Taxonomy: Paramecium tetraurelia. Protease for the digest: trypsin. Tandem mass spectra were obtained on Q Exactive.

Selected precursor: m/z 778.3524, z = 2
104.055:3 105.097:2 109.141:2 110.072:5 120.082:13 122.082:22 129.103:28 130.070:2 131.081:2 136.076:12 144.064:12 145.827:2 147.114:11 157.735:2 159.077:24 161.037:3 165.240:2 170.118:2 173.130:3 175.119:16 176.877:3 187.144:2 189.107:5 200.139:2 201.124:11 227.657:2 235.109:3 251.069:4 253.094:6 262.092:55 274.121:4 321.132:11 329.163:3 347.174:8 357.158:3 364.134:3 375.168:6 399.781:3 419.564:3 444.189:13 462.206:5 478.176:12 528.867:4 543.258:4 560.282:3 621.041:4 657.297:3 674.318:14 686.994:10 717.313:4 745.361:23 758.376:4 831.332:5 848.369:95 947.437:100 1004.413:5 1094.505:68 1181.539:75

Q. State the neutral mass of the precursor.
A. Mass (neutral) 1554.690 Da, computed as (m/z − 1.00728) × 2.

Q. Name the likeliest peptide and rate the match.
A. TGCLSFVCANQQER, very strong, 99%

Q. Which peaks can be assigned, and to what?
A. y8+ at 947.437, y7+ at 848.369, y10+ at 1181.539, y9+ at 1094.505, b2+ at 159.077, y6+ at 745.361, y1+ at 175.119, y5+ at 674.318, immonium F at 120.082, b5-H2O+ at 444.189, int. LS at 201.124, a4+ at 347.174, b4+ at 375.168, b5+ at 462.206, int. GCL at 274.121, y4-NH3+ at 543.258, y5-NH3+ at 657.297, y4+ at 560.282, int. GC at 161.037, b4-H2O+ at 357.158, int. SF at 235.109, int. LS-CO at 173.130, a2+ at 131.081

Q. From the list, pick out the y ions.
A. y1, y4, y5, y6, y7, y8, y9 and y10.